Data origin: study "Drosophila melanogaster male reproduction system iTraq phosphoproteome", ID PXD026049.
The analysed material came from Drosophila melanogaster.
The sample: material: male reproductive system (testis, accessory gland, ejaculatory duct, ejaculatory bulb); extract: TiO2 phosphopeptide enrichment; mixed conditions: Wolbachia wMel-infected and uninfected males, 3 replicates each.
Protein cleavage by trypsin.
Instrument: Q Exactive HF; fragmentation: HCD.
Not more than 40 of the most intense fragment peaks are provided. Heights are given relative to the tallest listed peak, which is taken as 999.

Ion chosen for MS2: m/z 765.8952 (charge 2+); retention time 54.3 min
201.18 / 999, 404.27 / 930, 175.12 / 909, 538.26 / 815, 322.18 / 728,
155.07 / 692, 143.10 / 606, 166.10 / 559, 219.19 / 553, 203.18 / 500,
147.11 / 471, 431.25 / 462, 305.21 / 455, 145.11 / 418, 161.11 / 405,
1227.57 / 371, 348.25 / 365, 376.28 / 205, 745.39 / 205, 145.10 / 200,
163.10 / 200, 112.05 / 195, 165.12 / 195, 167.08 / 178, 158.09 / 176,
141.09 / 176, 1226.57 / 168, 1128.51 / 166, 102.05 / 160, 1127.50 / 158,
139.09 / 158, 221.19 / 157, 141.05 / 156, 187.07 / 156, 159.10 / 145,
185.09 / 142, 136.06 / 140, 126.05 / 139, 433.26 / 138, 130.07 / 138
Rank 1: (+304.21)-VFNNVDSEFR (0.90)
PTMs: an iTRAQ 8-plex tag on the N-terminus | Precursor error: -1.5 ppm | Share of listed intensity explained: 30% | Cleavages seen: 4 of 9 | Source protein: Cytosol aminopeptidase (S-Lap3, Q961W5) | Protein positions: 97-106
Peak labels:
m/z 175.12: y1+
m/z 322.18: y2+
m/z 538.26: y4+
m/z 1127.50: y9+
m/z 404.27: b1+
m/z 158.09: y1-NH3+
m/z 376.28: a1+
m/z 102.05: Imm-E
m/z 1128.51: y9+ M+1